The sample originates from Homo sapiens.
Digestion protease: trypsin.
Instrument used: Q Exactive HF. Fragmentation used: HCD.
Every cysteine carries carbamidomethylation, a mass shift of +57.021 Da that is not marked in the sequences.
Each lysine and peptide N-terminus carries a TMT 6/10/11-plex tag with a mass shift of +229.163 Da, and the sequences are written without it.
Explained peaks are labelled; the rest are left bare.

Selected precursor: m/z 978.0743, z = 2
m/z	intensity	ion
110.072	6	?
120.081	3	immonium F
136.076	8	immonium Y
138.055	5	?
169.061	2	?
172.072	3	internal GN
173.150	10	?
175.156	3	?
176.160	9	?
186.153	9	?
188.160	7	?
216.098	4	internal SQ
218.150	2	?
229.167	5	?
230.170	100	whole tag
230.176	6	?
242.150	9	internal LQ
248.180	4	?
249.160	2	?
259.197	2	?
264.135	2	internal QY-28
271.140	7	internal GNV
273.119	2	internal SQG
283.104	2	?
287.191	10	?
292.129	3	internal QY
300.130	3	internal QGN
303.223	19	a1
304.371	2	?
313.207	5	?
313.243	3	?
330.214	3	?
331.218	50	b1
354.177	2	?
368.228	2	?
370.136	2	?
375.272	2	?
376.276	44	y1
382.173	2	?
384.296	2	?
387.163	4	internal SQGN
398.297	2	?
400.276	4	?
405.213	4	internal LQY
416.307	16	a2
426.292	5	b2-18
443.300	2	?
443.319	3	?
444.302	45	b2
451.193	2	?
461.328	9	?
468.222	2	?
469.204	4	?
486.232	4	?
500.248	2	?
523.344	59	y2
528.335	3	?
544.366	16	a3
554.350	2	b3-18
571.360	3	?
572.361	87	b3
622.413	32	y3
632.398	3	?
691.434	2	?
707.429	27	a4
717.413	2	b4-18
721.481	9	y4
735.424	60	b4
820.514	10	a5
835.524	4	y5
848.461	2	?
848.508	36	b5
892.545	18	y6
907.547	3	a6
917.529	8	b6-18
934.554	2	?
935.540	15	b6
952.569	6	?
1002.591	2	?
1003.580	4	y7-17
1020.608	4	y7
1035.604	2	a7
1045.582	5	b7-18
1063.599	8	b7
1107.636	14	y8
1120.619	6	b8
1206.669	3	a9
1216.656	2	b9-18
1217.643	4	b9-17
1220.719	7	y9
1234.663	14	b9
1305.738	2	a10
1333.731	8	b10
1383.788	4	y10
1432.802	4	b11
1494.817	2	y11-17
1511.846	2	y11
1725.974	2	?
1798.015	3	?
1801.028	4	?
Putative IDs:
- TLQYLSQGNVVFK, firm
Chemical formula: C85[13C]8H149N19[15N]2O24
Monoisotopic mass: 1954.1293 Da
Error: +2.4 ppm
Bonds covered: 12 of 12
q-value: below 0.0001
Protein: Small ribosomal subunit protein mS25 (MRPS25, P82663)
Position in protein: 12-24
Species: Homo sapiens
Neutral mass: 1954.134 Da